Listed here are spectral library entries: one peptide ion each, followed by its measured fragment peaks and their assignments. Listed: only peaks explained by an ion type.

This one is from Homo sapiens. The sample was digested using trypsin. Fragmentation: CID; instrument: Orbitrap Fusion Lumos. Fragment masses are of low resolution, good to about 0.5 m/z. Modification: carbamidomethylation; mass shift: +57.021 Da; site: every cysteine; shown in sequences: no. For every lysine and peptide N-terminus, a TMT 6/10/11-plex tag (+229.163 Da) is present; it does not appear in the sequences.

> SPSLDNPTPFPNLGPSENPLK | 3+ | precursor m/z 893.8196
376.26 (108) "y1"
507.36 (77) "y7²⁺"
535.97 (135) "y8²⁺"
586.46 (244) "y3"
587.44 (85) "y3 M+1"
634.52 (53) "b10-H2O²⁺"
698.21 (728) "y11²⁺"
700.45 (103) "y4"
729.43 (46) "b5"
805.39 (156) "b13²⁺"
810.97 (59) "y13-H2O²⁺"
820.28 (999) "y13²⁺"
834.19 (101) "b14²⁺"
843.48 (157) "b6"
844.41 (80) "b6 M+1"
882.64 (113) "b15²⁺"
916.65 (79) "y6"
1013.60 (130) "y7"
1041.71 (958) "b8"
1042.56 (413) "b8 M+1"
1047.79 (81) "b18²⁺"
1070.63 (215) "y8"
1071.58 (145) "y8 M+1"
1267.73 (50) "b10-H2O"
1285.69 (255) "b10"
1394.82 (80) "y11"
1395.83 (84) "y11 M+1"
1609.92 (57) "b13"
Certainty: 0.99

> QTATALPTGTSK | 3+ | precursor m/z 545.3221
376.30 (207) "y1"
377.27 (21) "y1 M+1"
401.32 (999) "y6-H2O²⁺"
408.32 (294) "b6²⁺"
410.34 (473) "y6²⁺"
456.84 (56) "b7²⁺"
463.39 (123) "y2"
466.90 (20) "y7²⁺"
507.40 (105) "b8²⁺"
526.79 (112) "b9-H2O²⁺"
539.36 (222) "p-H2O³⁺"
564.37 (93) "y3"
577.37 (46) "b10-H2O²⁺"
586.45 (131) "b10²⁺"
620.79 (240) "b11-H2O²⁺"
621.41 (100) "y4"
629.95 (147) "b11²⁺ or y11-H2O²⁺"
631.34 (16) "b4"
702.39 (277) "b5"
703.36 (38) "b5 M+1"
722.48 (20) "y5"
801.48 (292) "y6-H2O"
815.50 (820) "b6"
816.47 (99) "b6 M+1"
819.46 (144) "y6"
820.42 (25) "y6 M+1"
1013.64 (17) "b8"
Certainty: 0.99

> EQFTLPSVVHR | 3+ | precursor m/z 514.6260
312.18 (31) "y2"
347.77 (961) "y6²⁺"
359.27 (404) "b1"
404.30 (99) "y7²⁺"
411.25 (135) "y3"
415.86 (248) "b5-H2O²⁺"
425.08 (82) "b5²⁺"
469.29 (30) "b2-H2O"
487.32 (65) "b2"
510.34 (38) "y4"
597.37 (140) "y5"
634.36 (88) "b3"
694.42 (999) "y6"
695.40 (143) "y6 M+1"
717.40 (285) "b4-H2O"
735.37 (295) "b4"
736.40 (35) "b4 M+1"
807.48 (47) "y7"
848.48 (525) "b5"
849.44 (81) "b5 M+1"
Certainty: 0.99